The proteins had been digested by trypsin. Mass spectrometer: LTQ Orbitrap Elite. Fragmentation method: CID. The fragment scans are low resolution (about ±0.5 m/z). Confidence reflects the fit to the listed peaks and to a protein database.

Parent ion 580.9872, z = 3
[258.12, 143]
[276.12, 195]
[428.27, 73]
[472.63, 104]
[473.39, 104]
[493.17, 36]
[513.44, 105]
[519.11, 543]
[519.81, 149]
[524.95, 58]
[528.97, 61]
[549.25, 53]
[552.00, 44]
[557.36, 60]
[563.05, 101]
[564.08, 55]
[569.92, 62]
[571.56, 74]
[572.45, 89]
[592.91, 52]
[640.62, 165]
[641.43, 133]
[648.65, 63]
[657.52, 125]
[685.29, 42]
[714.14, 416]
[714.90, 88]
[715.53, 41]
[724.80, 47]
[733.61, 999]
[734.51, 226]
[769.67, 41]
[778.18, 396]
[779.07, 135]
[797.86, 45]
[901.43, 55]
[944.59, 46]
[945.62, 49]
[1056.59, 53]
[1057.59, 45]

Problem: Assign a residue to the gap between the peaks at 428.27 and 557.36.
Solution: Gap: 129.09 | Match: glutamate (E) | Residue mass: 129.04

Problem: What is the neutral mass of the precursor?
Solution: Evaluating 3 × (m/z − 1.00728) gives 1739.940 Da.

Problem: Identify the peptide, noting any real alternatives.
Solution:
- SVKIEKPINNNLDEK [0.99]

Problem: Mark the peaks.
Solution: b13++ at 733.61 | y13+++ at 519.11 | y12++ at 714.14 | y13++ at 778.18 | y2 at 276.12 | y9-H2O++ at 519.81 | y2-H2O at 258.12 | y11++ at 657.52 | b4 at 428.27 | y9++ at 528.97 | b5 at 557.36 | y9 at 1056.59 | y10++ at 592.91 | b14++ at 797.86 | y9 isotope at 1057.59 | b6 at 685.29

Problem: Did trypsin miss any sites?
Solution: 1 (after K3).

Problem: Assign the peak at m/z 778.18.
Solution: The peak at m/z 778.18 is assigned to y13++, which represents the last 13 residues (KIEKPINNNLDEK), charge 2+.

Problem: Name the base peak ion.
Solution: m/z 733.61 = b13++; the first 13 residues (SVKIEKPINNNLD), charge 2+.

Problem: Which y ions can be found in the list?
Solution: y2, y9, y10, y11, y12 and y13.